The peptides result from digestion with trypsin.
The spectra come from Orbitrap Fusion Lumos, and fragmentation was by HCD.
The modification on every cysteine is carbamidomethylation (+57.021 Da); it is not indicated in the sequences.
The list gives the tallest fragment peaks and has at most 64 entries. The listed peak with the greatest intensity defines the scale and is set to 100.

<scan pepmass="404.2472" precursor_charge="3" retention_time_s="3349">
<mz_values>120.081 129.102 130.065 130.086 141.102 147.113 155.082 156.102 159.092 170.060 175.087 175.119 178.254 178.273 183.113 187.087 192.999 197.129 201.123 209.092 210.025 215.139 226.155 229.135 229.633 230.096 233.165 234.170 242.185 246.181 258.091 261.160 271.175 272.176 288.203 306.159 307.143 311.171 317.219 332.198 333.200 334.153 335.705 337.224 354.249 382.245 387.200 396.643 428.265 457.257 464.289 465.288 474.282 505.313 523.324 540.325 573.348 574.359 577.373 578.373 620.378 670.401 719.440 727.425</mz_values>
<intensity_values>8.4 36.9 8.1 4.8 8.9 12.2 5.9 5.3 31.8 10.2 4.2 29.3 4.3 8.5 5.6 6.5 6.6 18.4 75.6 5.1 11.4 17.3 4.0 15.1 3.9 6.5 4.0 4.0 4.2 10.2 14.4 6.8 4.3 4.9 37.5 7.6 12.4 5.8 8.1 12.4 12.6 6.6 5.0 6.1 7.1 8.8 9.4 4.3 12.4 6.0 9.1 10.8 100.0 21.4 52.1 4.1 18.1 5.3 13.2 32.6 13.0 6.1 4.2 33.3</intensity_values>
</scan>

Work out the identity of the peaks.
175.12  y1 +R
288.20  y2 +L
474.28  y3 +W
573.35  y4 +V
670.40  y5 +P
335.71  y5^2
727.43  y6 +G
428.27  y7^2 +K
271.18  b5^2
457.26  y3-NH3
229.14  y3-NH3^2
523.32  b5-H2O
620.38  b6-H2O
719.44  b7-H2O
215.14  a2
155.08  internal GP
197.13  internal PV
242.19  internal IK
382.25  internal KGPV
159.09  immonium W

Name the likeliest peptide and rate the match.
* ELIKGPVWLR (prob. 0.99)

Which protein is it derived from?
Large ribosomal subunit protein mL51 (Mrpl51, Q9CPY1), residues 72 to 81.

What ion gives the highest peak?
The ion observed at m/z 474.282 is y3. It represents the last 3 residues (WLR), charge 1+.

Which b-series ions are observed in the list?
b5.

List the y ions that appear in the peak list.
y1, y2, y3, y4, y5, y6 and y7.